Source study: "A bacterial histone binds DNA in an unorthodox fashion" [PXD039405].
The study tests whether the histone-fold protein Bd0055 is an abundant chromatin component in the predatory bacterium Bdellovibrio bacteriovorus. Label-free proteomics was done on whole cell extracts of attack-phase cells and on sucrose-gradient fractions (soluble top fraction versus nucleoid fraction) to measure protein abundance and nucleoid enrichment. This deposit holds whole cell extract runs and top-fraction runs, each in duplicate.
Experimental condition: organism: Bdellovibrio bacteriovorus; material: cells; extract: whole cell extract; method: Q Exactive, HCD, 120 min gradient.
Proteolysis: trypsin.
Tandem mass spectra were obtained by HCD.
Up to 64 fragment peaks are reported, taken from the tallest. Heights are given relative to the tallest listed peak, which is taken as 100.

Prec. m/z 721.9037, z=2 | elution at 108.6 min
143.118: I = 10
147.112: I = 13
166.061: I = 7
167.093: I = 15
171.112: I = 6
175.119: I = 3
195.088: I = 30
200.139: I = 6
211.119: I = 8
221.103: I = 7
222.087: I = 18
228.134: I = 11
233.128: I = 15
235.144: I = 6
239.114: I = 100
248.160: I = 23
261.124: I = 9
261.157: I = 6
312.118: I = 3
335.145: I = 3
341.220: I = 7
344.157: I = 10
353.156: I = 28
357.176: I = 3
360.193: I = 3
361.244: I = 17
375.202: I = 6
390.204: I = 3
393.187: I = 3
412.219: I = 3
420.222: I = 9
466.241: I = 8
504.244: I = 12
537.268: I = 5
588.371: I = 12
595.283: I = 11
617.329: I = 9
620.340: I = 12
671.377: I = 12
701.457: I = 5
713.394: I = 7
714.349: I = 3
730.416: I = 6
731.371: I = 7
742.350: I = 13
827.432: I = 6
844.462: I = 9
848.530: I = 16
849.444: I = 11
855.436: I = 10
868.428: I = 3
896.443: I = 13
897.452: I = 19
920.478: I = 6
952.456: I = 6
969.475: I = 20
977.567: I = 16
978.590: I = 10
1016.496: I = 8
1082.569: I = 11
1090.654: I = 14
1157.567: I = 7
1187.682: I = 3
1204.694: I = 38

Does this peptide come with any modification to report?
No reportable modification.

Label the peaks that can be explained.
y(1) +K at 147.11, y(2) +T at 248.16, y(3) +L at 361.24, y(5) +NI at 588.37, y(6) +I at 701.46, y(7) +F at 848.53, y(8) +E at 977.57, y(9) +L at 1090.65, y(10) +N at 1204.69, y(11)++ +H at 671.38, b(2) +TH at 239.11, b(3) +N at 353.16, b(4) +L at 466.24, b(5) +E at 595.28, b(6) +F at 742.35, b(7) +I at 855.44, b(8) +N at 969.48, b(9) +I at 1082.57, b(2)-H2O at 221.10, b(3)-H2O at 335.15, b(8)-NH3 at 952.46, a(2) at 211.12, precursor-NH3++ at 713.39, NL-CO internal at 200.14, NL internal at 228.13, INI internal at 341.22, NLE internal at 357.18, FIN internal at 375.20, LEF internal at 390.20, NLEF internal at 504.24

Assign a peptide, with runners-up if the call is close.
THNLEFINILTK
Confidence: 99%

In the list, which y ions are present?
y1, y2, y3, y5, y6, y7, y8, y9, y10 and y11.